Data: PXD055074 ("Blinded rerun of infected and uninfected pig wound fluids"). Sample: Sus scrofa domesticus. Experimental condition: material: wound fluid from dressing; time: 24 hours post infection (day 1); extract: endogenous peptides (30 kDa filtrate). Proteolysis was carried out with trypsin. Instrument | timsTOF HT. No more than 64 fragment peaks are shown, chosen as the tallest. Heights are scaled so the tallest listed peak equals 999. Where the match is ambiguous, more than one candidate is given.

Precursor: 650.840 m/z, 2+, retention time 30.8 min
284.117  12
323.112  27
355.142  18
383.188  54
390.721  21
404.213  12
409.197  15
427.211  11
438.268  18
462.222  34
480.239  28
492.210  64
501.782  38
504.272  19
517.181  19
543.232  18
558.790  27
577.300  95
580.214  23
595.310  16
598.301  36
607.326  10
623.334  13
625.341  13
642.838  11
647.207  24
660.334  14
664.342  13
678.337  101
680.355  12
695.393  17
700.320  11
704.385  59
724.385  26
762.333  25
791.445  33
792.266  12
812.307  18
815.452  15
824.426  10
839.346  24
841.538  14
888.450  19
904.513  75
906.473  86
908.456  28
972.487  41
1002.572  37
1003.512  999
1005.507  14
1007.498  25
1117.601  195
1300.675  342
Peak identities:
- 480.24: y4
- 577.30: y5
- 678.34: y6
- 791.45: y7
- 906.47: y8
- 1003.51: y9
- 558.79: y10++
- 607.33: y11++
- 623.33: b6
- 724.39: b7
- 1007.50: b10
- 660.33: y6-H2O
- 888.45: y8-H2O
- 1300.68: p
- 595.31: internal-PDITPA
Candidate: SPLPDITPADFK
Match confidence: almost certain
Modifications: none
Elemental formula: C60H93N13O19
Calculated mass: 1299.6711 Da
Share of listed intensity explained: 62%
Measured neutral mass: 1299.665 Da
Cleavage: one end was not made by the enzyme
Residues whose order the peaks leave open: A9-D10, F11-K12